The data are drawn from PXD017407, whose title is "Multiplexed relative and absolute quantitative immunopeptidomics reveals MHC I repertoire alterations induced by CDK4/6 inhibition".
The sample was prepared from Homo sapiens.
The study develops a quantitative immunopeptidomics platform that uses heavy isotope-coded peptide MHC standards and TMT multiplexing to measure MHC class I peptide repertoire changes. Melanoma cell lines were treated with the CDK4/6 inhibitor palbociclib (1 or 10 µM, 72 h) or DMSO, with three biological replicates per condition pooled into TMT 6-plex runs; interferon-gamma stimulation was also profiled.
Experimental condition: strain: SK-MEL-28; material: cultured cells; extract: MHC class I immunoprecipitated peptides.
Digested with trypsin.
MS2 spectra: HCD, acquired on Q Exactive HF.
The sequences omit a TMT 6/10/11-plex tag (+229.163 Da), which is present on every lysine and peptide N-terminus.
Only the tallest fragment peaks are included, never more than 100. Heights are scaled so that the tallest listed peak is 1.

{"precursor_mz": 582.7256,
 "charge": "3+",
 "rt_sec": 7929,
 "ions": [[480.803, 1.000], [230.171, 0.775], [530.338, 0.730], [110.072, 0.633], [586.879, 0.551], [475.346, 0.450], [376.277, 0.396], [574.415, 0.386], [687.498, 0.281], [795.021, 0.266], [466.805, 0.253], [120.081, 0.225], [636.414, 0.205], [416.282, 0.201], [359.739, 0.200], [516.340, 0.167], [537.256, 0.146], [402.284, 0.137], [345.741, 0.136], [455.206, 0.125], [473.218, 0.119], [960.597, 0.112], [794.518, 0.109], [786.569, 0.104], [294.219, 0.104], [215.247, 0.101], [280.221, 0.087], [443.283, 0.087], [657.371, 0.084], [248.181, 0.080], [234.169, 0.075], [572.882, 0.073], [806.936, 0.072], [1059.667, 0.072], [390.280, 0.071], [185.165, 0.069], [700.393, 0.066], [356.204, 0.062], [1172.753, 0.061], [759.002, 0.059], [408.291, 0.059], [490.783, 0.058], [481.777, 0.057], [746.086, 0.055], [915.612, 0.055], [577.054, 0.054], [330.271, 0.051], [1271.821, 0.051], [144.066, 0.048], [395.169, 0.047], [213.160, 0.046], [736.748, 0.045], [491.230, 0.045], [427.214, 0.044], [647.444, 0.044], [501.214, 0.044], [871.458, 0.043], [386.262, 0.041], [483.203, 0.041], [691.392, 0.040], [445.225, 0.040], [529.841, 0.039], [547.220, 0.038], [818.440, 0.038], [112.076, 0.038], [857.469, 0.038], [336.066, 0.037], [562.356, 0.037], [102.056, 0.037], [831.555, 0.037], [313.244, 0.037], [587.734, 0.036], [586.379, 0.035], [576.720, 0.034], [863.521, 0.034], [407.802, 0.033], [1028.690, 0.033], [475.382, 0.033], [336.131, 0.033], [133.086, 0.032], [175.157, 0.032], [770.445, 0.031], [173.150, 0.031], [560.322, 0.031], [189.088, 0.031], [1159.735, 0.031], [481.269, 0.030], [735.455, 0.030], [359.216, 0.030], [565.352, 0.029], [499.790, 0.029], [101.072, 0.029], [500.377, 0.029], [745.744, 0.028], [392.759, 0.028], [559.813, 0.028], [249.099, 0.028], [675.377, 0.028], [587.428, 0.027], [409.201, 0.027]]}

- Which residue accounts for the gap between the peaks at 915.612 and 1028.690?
  The gap amounts to 113.078; the matching residue is leucine or isoleucine (L/I) at residue mass 113.084.

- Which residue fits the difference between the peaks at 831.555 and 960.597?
  The gap comes to 129.042. The residue that fits is glutamate (E), residue mass 129.043.

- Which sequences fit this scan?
  KMLEVLVVK, almost certain

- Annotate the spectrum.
  376.277 is y1, 475.346 is y2, 574.415 is y3, 687.498 is y4, 786.569 is y5, 915.612 is y6, 1028.690 is y7, 1159.735 is y8, 587.428 is b1, 294.219 is b1++, 359.739 is b2++, 831.555 is b3, 416.282 is b3++, 960.597 is b4, 480.803 is b4++, 1059.667 is b5, 530.338 is b5++, 1172.753 is b6, 586.879 is b6++, 1271.821 is b7, 636.414 is b7++, 576.720 is prec-H2O+++, 577.054 is prec-NH3+++, 185.165 is internal-VL-CO, 213.160 is internal-VL, 102.056 is immonium E, 230.171 is intact tag

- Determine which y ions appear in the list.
  y1, y2, y3, y4, y5, y6, y7 and y8.